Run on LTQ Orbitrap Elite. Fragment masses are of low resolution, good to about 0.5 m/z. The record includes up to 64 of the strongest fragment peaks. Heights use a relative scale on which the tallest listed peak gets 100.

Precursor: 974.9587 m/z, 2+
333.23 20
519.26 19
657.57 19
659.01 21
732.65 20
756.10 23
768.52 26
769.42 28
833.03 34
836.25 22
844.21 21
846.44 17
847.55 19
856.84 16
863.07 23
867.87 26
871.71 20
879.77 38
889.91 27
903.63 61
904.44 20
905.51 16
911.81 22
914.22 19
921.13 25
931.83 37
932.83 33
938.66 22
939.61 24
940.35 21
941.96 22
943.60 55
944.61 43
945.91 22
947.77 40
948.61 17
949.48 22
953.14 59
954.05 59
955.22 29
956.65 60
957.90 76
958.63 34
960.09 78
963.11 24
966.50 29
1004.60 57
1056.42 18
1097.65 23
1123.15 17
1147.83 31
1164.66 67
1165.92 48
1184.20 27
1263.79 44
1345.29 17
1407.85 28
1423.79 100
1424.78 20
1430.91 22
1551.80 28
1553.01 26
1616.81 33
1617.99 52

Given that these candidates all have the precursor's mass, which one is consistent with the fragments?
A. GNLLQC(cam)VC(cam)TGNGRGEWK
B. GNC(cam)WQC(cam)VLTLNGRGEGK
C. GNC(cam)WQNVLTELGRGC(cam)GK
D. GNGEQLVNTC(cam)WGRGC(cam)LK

Candidate A. Matched fragment ions of the b and y series: 15 for A, 6 for B, 2 for C and 2 for D.

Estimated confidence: firm
Annotated peaks: 333.23: y2, 519.26: y4, 846.44: y7, 903.63: y8, 1004.60: y9, 1164.66: y10, 1263.79: y11, 1423.79: y12, 1551.80: y13, 833.03: y14++, 1430.91: b13, 1616.81: b15, 768.52: b7-NH3, 904.44: y8 isotope, 1424.78: y12 isotope